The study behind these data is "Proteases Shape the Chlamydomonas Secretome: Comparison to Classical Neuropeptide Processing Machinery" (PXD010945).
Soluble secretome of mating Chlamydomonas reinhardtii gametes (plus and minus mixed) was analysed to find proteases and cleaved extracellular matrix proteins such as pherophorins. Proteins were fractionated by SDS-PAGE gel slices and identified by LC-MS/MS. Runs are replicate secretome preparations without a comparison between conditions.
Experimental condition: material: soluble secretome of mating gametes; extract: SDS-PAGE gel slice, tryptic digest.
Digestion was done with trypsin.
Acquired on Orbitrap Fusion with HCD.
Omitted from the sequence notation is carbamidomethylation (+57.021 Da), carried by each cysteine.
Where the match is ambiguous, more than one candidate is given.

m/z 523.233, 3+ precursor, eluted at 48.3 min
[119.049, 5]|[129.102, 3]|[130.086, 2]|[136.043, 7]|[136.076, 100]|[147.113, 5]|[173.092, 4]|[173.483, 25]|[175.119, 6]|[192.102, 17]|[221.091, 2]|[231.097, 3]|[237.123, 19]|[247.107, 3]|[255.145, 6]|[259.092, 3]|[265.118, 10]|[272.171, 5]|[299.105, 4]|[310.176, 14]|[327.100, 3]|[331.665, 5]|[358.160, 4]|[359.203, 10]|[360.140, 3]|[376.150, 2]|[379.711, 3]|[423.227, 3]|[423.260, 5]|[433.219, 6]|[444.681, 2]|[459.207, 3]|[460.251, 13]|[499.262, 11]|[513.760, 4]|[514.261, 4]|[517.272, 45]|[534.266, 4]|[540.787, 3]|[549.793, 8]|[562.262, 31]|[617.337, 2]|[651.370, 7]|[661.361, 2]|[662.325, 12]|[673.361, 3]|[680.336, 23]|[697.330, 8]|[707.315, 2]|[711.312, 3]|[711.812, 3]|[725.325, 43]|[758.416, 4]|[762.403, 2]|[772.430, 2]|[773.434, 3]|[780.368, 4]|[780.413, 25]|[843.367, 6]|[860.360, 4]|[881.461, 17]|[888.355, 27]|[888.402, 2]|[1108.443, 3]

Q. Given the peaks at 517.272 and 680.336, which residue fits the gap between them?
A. Delta = 163.064; match: tyrosine (Y) (residue mass 163.063).

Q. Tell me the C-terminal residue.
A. It is arginine (R).

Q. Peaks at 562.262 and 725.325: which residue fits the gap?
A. Measured gap 163.063 versus residue mass 163.063: a match to tyrosine (Y).

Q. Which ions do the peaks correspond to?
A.
175.119,y1 +R
272.171,y2 +P
359.203,y3 +S
460.251,y4 +T
517.272,y5 +G
680.336,y6 +Y
843.367,y7 +M(diox)
433.219,b3 +RFE
562.262,b4 +E
725.325,b5 +Y
888.355,b6 +M(diox)
444.681,b6^2
1108.443,b8 +YG
255.145,y2-NH3
499.262,y5-H2O
662.325,y6-H2O
331.665,y6-H2O^2
707.315,b5-H2O
534.266,a4
697.330,a5
860.360,a6
221.091,int(YG)
231.097,int(EE-CO)
259.092,int(EE)
299.105,int(YM(diox)-CO)
327.100,int(YM(diox))
136.076,Y immonium

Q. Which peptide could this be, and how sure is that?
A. RFEEYM(diox)YGTSPR (90%)

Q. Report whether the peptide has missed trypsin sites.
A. 1 missed, following R1.

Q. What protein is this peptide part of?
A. Sedoheptulose-1,7-bisphosphatase, chloroplastic (CSBP, P46284), residues 371 to 382; the same sequence is also encoded elsewhere (other genes: 2).

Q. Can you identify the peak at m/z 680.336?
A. Ion: y6. m/z: 680.336. Corresponds to the last 6 residues (YGTSPR), charge 1+.